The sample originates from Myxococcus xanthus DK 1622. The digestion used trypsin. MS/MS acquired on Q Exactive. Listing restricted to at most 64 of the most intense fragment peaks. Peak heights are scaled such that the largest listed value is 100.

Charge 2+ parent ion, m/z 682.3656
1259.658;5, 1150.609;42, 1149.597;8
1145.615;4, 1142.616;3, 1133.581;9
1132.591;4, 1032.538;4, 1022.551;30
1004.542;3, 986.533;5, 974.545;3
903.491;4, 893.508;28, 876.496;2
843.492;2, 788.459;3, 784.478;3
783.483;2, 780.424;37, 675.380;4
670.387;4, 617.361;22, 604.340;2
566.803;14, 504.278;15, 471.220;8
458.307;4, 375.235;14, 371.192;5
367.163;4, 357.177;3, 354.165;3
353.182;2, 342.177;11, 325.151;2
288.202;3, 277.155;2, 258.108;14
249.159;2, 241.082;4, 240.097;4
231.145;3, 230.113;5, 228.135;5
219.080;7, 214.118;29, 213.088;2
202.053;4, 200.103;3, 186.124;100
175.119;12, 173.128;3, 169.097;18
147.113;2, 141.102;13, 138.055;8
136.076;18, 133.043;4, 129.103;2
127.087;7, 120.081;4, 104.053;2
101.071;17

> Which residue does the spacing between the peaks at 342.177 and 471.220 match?
Difference 129.043, in line with glutamate (E) (residue mass 129.043).

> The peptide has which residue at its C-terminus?
Arginine, written R.

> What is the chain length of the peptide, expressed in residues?
Peptide length = 11 residues.

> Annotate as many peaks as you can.
y1 (175.12), y2 (288.20), y3 (375.24), y4 (504.28), y5 (617.36), y6 (780.42), y7 (893.51), y8 (1022.55), y9 (1150.61), b2 (214.12), b3 (342.18), b4 (471.22), y8-H2O (1004.54), y9-H2O (1132.59), y9-NH3 (1133.58), y9-H2O++ (566.80), b3-NH3 (325.15), a2 (186.12), internal VQ (228.14), internal QE-CO (230.11), internal QE-H2O (240.10), internal LY-CO (249.16), internal QE (258.11), internal LY (277.16), internal QEL-H2O (353.18), internal VQE (357.18), internal QEL (371.19), immonium Q (101.07), immonium Y (136.08)

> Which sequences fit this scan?
NVQELYLESLR (confident, 99%)
Further peaks fit a co-eluting peptide: AM[Oxidation]LEDIATLTGGR [z=2] - b2 (219.08), y6 (604.34), y7 (675.38), y8 (788.46), y9 (903.49), y10 (1032.54), y11 (1145.62)